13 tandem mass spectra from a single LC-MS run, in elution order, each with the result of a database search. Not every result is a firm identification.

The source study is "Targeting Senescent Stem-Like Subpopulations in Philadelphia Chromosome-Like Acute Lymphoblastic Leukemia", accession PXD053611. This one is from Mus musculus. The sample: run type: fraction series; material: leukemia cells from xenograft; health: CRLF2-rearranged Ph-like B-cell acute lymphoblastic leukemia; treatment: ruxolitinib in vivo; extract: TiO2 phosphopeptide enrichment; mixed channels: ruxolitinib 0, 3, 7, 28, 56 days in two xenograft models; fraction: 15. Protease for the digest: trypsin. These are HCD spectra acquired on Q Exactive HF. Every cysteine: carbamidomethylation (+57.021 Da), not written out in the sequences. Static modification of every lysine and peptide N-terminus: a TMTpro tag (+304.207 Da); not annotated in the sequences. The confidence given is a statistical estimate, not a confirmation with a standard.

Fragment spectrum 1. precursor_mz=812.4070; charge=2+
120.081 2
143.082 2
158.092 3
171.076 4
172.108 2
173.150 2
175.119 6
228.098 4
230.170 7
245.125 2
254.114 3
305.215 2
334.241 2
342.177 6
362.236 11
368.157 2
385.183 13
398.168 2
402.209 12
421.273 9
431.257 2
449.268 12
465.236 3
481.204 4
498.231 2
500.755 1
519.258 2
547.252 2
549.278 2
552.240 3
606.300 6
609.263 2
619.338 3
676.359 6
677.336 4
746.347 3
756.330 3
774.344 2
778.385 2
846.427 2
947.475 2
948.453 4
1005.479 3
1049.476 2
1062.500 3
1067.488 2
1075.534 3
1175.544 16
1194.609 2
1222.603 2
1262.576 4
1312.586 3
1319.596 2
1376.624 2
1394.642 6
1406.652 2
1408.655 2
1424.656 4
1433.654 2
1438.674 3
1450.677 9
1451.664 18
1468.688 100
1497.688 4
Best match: GSP(+15.99)GGP(+15.99)GTAGFP(+15.99)GGR (likely)
Measured neutral mass: 1622.799 Da
Identified fragments: [(1175.544, "y13"), (385.183, "y4-17"), (402.209, "y4"), (449.268, "b2"), (362.236, "b1"), (421.273, "a2"), (676.359, "b5"), (175.119, "y1"), (606.300, "y6"), (1262.576, "y14"), (228.098, "int P(+15.99)GG"), (948.453, "y10"), (677.336, "y7"), (1062.500, "y12"), (619.338, "b4"), (1075.534, "b10"), (1005.479, "y11"), (158.092, "y1-17"), (549.278, "y5"), (120.081, "imm F"), (1194.609, "a11"), (431.257, "b2-18"), (947.475, "b8"), (778.385, "y8"), (398.168, "int P(+15.99)GGP(+15.99)G"), (305.215, "whole tag"), (547.252, "int P(+15.99)GTAGF"), (1222.603, "b11"), (334.241, "a1"), (846.427, "b7")]

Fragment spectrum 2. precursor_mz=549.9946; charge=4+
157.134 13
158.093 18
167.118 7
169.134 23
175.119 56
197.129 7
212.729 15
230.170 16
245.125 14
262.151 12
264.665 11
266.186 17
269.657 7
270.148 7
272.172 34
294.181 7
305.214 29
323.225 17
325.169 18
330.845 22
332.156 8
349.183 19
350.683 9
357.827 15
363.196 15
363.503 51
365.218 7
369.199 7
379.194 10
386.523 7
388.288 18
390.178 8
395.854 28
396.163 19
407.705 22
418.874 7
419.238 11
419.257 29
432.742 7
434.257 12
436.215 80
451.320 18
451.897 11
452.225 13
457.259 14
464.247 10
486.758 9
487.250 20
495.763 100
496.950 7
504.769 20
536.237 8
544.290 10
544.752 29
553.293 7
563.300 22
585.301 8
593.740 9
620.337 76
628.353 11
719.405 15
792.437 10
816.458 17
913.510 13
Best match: NHS(+79.97)GS(+79.97)RT(+79.97)PPVALSSSR (likely)
Measured neutral mass: 2195.949 Da
Identified fragments: [(436.215, "y4"), (620.337, "y6"), (175.119, "y1"), (419.257, "b1"), (305.214, "whole tag"), (349.183, "y3"), (158.093, "y1-17"), (816.458, "y8"), (719.405, "y7"), (245.125, "y2-17"), (457.259, "y9^2"), (913.510, "y9"), (262.151, "y2"), (593.740, "b7-98^2"), (332.156, "y3-17"), (270.148, "b2-17^2"), (365.218, "int PPVA"), (294.181, "int PPV"), (269.657, "b2-18^2")]

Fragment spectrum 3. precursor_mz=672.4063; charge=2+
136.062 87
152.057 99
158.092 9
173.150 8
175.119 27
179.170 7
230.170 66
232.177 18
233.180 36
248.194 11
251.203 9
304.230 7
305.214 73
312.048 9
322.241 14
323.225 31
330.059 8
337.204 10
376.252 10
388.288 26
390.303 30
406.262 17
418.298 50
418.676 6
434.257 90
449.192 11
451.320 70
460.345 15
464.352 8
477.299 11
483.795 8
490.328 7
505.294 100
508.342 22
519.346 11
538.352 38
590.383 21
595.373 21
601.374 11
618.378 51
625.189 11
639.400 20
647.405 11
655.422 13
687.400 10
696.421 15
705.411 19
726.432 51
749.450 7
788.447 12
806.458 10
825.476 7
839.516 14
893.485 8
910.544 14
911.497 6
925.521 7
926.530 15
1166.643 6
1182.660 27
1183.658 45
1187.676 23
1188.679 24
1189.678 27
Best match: LTANMGK picked at isotope +1 (unlikely); or DVVSTSK (unlikely)
Measured neutral mass: 1342.798 Da (M+1 peak)
Identified fragments (best match): [(305.214, "whole tag"), (451.320, "y1"), (418.298, "b1"), (390.303, "a1"), (508.342, "y2"), (590.383, "b3"), (519.346, "b2"), (687.400, "b4-17"), (490.328, "y2-18")]

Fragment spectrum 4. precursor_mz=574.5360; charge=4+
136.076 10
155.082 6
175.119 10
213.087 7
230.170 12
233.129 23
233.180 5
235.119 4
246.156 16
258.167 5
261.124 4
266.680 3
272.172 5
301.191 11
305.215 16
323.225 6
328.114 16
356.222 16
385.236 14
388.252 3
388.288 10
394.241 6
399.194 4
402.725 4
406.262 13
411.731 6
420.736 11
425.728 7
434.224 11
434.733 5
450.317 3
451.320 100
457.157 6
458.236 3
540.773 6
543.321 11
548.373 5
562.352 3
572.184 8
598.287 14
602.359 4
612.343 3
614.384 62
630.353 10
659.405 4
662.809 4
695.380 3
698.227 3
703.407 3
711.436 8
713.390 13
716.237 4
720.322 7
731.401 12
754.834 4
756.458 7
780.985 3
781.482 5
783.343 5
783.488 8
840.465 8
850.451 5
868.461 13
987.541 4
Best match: THSTHPDDEDSGPYK picked at isotope +1 (confident)
Bond coverage: 12 of 14
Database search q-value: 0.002
Protein match: DNA-directed RNA polymerase II subunit RPB1 (Polr2a, P08775)
Protein's organism: Mus musculus
Measured neutral mass: 2294.115 Da (M+1 peak)
Identified fragments: [(451.320, "y1"), (614.384, "y2"), (233.129, "int PY-28"), (356.222, "y3^2"), (328.114, "int PDD"), (305.215, "whole tag"), (598.287, "b8^2"), (868.461, "b5"), (713.390, "b4-18"), (406.262, "b1"), (731.401, "b4"), (543.321, "b2"), (136.076, "imm Y"), (630.353, "b3"), (840.465, "a5"), (711.436, "y3"), (572.184, "int PDDED"), (213.087, "int PD"), (720.322, "b10^2"), (425.728, "b5-18^2"), (540.773, "b7^2"), (155.082, "int GP"), (457.157, "int PDDE"), (783.343, "b12-18^2"), (850.451, "b5-18"), (434.733, "b5^2"), (662.809, "b9^2"), (399.194, "b8^3"), (235.119, "int HP"), (754.834, "b11-18^2"), (261.124, "int PY"), (602.359, "a3"), (703.407, "a4"), (612.343, "b3-18")]

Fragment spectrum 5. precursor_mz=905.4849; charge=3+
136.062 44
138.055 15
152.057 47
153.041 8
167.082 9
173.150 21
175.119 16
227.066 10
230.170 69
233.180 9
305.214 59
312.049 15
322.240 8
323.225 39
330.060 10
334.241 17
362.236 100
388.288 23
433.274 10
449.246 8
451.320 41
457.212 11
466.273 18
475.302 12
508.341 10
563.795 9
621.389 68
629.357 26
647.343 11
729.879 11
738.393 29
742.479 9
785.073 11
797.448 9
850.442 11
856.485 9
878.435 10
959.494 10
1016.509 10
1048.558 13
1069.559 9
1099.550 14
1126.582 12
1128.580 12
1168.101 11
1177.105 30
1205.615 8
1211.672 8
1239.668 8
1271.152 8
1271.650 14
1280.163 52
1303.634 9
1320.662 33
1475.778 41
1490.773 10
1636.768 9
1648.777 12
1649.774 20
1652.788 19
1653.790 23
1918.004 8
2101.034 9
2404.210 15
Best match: GPP(+15.99)GPAGTNGIP(+15.99)GTRGPSGEP(+15.99)GK (likely)
Measured neutral mass: 2713.433 Da
Identified fragments: [(362.236, "b1"), (621.389, "y3"), (305.214, "whole tag"), (1475.778, "y12"), (451.320, "y1"), (1177.105, "y22^2"), (738.393, "y12^2"), (629.357, "b4"), (334.241, "a1"), (1048.558, "y8"), (1128.580, "y21^2"), (1126.582, "b10"), (1168.101, "y22-18^2"), (785.073, "y22^3"), (729.879, "y12-17^2"), (508.341, "y2"), (959.494, "y17^2"), (797.448, "b6"), (1069.559, "b9"), (1239.668, "b11"), (1918.004, "y17"), (1211.672, "a11")]

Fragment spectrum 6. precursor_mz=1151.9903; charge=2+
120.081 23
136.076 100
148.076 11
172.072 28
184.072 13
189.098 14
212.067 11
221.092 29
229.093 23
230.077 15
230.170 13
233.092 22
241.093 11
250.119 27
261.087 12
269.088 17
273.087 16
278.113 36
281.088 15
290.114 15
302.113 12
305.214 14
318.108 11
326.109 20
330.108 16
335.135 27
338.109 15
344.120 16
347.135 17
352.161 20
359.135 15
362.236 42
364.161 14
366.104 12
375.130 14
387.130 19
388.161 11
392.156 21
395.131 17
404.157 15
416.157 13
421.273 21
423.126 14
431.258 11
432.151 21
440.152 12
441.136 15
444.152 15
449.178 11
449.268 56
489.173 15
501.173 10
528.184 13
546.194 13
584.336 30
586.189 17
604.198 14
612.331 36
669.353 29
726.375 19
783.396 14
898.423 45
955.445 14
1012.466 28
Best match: GSYGGGDGGYNGFGGDGGNYGGG (likely)
Measured neutral mass: 2301.966 Da
Identified fragments: [(136.076, "imm Y"), (449.268, "b2"), (898.423, "b7"), (362.236, "b1"), (612.331, "b3"), (278.113, "int YGG"), (584.336, "a3"), (669.353, "b4"), (172.072, "y3-18"), (1012.466, "b9"), (335.135, "y4-18"), (120.081, "imm F"), (229.093, "int GGN"), (421.273, "a2"), (392.156, "int GGYN"), (726.375, "b5"), (344.120, "int DGGN"), (230.077, "int GGD"), (783.396, "b6"), (955.445, "b8"), (305.214, "whole tag"), (431.258, "b2-18")]

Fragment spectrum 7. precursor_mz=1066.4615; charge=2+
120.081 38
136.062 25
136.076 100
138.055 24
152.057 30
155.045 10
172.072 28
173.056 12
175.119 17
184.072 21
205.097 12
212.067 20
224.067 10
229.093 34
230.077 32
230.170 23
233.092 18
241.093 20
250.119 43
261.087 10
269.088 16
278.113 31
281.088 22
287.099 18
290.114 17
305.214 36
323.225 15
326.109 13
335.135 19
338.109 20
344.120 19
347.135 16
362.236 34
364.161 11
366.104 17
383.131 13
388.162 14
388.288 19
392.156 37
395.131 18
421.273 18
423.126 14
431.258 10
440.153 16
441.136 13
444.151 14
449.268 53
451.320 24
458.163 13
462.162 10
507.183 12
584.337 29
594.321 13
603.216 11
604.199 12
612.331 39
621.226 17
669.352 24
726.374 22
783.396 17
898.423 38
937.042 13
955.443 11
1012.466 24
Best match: GSYGGGDGGYNGFGGDGGNY (likely)
Measured neutral mass: 2130.908 Da
Identified fragments: [(136.076, "imm Y"), (449.268, "b2"), (612.331, "b3"), (898.423, "b7"), (120.081, "imm F"), (392.156, "y4-18"), (305.214, "whole tag"), (229.093, "int GGN"), (362.236, "b1"), (230.077, "int GGD"), (278.113, "y2-18"), (584.337, "a3"), (172.072, "int GGG"), (669.352, "b4"), (1012.466, "b9"), (726.374, "b5"), (335.135, "y3-18"), (344.120, "int DGGN"), (421.273, "a2"), (287.099, "int GGGD"), (621.226, "y7-18"), (783.396, "b6"), (594.321, "b3-18"), (507.183, "y5-18"), (955.443, "b8"), (431.258, "b2-18")]

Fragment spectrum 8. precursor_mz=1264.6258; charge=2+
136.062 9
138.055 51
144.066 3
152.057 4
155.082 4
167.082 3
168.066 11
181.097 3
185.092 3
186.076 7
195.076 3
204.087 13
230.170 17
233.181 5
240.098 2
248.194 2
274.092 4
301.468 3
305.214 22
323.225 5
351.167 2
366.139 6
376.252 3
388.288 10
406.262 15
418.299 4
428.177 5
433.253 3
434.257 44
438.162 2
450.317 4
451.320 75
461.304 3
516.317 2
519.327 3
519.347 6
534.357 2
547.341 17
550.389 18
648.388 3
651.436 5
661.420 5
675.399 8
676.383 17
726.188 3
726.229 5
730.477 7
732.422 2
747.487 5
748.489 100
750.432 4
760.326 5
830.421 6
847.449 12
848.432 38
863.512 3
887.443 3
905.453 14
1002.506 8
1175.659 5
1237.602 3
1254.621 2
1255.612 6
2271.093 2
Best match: ELQ(+0.98)GDGPPSSPT(+79.97)NDPTVK (probable)
Mass error: +1.2 ppm
Bond coverage: 11 of 17
Protein match: Chromodomain helicase DNA binding protein 3 (Chd3, B1AR17)
Protein's organism: Mus musculus
Measured neutral mass: 2527.237 Da
Identified fragments: [(748.489, "y4"), (451.320, "y1"), (434.257, "b1"), (848.432, "b5"), (305.214, "whole tag"), (550.389, "y2"), (676.383, "b3"), (547.341, "b2"), (406.262, "a1"), (905.453, "b6"), (1002.506, "b7"), (730.477, "y4-18"), (519.347, "a2"), (830.421, "b5-18"), (428.177, "int NDPT"), (651.436, "y3"), (155.082, "int GP"), (863.512, "y5"), (887.443, "b6-18"), (167.082, "int PS-18"), (185.092, "int PS"), (648.388, "a3")]

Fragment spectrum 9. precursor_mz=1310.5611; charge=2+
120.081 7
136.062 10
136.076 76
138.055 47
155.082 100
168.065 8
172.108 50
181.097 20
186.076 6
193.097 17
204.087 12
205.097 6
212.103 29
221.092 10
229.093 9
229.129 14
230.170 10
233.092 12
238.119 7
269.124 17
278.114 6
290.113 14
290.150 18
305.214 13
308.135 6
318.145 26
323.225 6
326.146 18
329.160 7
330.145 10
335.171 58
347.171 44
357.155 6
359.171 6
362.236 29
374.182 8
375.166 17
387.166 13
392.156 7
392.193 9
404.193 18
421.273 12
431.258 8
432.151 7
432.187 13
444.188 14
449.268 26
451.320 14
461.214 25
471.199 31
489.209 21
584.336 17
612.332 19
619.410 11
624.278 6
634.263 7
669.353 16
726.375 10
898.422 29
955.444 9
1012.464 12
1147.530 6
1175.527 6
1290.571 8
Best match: GSYGGGDGGYNGFGGDGGNYGGGPGY (likely)
Measured neutral mass: 2619.108 Da
Identified fragments: [(136.076, "imm Y"), (898.422, "b7"), (212.103, "int GGP"), (362.236, "b1"), (449.268, "b2"), (318.145, "y3-18"), (612.332, "b3"), (375.166, "y4-18"), (269.124, "int GGGP"), (584.336, "a3"), (669.353, "b4"), (305.214, "whole tag"), (1012.464, "b9"), (421.273, "a2"), (726.375, "b5"), (221.092, "y2-18"), (229.093, "int GGN"), (955.444, "b8"), (431.258, "b2-18"), (120.081, "imm F"), (392.156, "int GGYN"), (1175.527, "b10"), (1147.530, "a10"), (278.114, "int YGG")]

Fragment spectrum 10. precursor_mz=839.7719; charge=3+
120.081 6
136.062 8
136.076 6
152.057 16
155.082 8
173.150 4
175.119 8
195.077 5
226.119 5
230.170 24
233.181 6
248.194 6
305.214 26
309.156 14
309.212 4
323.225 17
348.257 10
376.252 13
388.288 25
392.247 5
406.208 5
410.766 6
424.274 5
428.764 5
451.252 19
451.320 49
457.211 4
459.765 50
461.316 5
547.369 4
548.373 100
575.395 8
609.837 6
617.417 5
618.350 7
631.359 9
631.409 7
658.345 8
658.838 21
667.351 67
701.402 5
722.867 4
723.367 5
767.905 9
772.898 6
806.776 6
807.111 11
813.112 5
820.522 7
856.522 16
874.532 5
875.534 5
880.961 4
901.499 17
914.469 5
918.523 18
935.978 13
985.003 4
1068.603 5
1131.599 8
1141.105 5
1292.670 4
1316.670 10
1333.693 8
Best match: RRWDQTADQT(+79.97)PGATPK picked at isotope +1 (likely); or RRWDQTADQTPGAT(+79.97)PK picked at isotope +1 (unlikely)
Protein match: Splicing factor 3B subunit 1 (Sf3b1, Q99NB9)
Protein's organism: Mus musculus
Measured neutral mass: 2516.294 Da (M+1 peak)
Identified fragments (best match): [(548.373, "y2"), (667.351, "b8^2"), (459.765, "b4^2"), (451.320, "y1"), (305.214, "whole tag"), (658.838, "b8-17^2"), (451.252, "b4-17^2"), (918.523, "b4"), (901.499, "b4-17"), (856.522, "y6-18"), (935.978, "b14-98^2"), (807.111, "precursor-98^3 iso1"), (1316.670, "b8-17"), (658.345, "b8-18^2"), (155.082, "int PG"), (1333.693, "b8"), (631.409, "y3-18"), (772.898, "b10-98^2"), (609.837, "b7^2"), (806.776, "precursor-98^3"), (226.119, "int PGA"), (428.764, "y6-18^2"), (875.534, "y6 iso1"), (874.532, "y6"), (617.417, "b2"), (723.367, "b9-17^2 iso1"), (461.316, "b1"), (722.867, "b9-17^2"), (309.212, "b2^2")]

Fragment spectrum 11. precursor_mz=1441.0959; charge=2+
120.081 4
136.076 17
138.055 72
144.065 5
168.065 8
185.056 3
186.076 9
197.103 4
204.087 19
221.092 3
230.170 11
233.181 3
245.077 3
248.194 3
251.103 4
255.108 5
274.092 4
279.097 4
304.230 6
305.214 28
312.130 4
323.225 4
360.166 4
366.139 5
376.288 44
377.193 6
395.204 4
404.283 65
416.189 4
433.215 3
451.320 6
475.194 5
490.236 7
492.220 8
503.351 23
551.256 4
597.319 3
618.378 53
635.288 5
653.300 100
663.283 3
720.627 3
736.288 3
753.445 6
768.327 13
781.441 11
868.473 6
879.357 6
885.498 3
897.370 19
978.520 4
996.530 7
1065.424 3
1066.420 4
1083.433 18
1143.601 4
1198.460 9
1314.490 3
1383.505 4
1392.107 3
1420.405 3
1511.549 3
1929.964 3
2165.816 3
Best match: VVDYSQFQESDDADEDYGRDS(+79.97)G (likely); or VVDYSQFQES(+79.97)DDADEDYGRDSG (unlikely)
Protein match: Nuclear ubiquitous casein and cyclin-dependent kinase substrate 1 (Nucks1, Q80XU3)
Protein's organism: Mus musculus
Measured neutral mass: 2880.177 Da
Identified fragments (best match): [(404.283, "b1"), (618.378, "b3"), (376.288, "a1"), (305.214, "whole tag"), (503.351, "b2"), (136.076, "imm Y"), (781.441, "b4"), (492.220, "int DYGR"), (996.530, "b6"), (868.473, "b5"), (377.193, "int YGR"), (753.445, "a4"), (416.189, "y4-98"), (120.081, "imm F"), (978.520, "b6-18"), (1143.601, "b7"), (2165.816, "y19-98"), (1392.107, "precursor-98^2")]

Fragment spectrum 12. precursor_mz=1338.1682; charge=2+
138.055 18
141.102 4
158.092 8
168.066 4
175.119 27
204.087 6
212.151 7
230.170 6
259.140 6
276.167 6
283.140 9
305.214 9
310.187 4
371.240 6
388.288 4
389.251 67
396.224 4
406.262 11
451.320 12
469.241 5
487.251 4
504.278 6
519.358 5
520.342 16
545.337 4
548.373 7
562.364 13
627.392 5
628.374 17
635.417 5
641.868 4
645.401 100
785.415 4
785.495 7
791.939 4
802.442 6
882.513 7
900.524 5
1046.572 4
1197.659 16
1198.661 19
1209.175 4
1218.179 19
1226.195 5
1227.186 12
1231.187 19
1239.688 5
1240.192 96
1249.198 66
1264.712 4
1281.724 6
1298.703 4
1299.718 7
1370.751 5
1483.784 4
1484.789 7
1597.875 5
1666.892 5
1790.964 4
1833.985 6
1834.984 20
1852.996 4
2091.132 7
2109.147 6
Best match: TRT(+79.97)PAS(+79.97)INATPANINLADLTR picked at isotope +1 (likely); or TRT(+79.97)PASINAT(+79.97)PANINLADLTR picked at isotope +1 (unlikely)
Measured neutral mass: 2674.322 Da (M+1 peak)
Identified fragments (best match): [(645.401, "b3-98"), (389.251, "y3"), (175.119, "y1"), (1834.984, "y18-98 iso1"), (1198.661, "y11 iso1"), (1197.659, "y11"), (562.364, "b2"), (406.262, "b1"), (305.214, "whole tag"), (283.140, "int PAN"), (158.092, "y1-17"), (1299.718, "y12 iso1"), (1484.789, "y14 iso1"), (371.240, "y3-18"), (504.278, "y4"), (259.140, "y2-17"), (1833.985, "y18-98"), (802.442, "y7"), (276.167, "y2"), (785.415, "y7-17"), (1298.703, "y12"), (487.251, "y4-17"), (545.337, "b2-17"), (396.224, "int PANI"), (1483.784, "y14")]

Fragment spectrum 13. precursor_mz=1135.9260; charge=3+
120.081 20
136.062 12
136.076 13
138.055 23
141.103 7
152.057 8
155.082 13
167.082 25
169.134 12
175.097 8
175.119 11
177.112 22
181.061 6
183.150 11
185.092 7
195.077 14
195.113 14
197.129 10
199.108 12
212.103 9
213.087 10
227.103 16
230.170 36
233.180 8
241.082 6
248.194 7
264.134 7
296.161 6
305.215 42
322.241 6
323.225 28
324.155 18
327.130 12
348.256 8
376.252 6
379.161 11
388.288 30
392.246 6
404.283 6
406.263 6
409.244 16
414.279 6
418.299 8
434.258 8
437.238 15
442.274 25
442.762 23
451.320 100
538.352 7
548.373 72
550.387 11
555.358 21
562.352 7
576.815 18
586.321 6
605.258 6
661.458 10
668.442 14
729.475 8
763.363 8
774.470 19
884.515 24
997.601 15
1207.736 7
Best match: HLLTDLPLPPELPGGDPSPPDS(+79.97)PEPK picked at isotope +2 (likely); or HLLTDLPLPPELPGGDPS(+79.97)PPDSPEPK picked at isotope +2 (unlikely)
Protein match: Cyclin-dependent kinase 12 (Cdk12, Q14AX6)
Protein's organism: Mus musculus
Measured neutral mass: 3404.756 Da (M+2 peak)
Identified fragments (best match): [(451.320, "y1"), (548.373, "y2"), (305.215, "whole tag"), (442.274, "b1"), (884.515, "b5"), (442.762, "b5^2"), (555.358, "b2"), (774.470, "y4"), (576.815, "y8-98^2"), (324.155, "int PPE"), (997.601, "b6"), (437.238, "int LPPE"), (668.442, "b3"), (327.130, "int PGGD"), (212.103, "int PGG"), (1207.736, "b8"), (414.279, "a1")]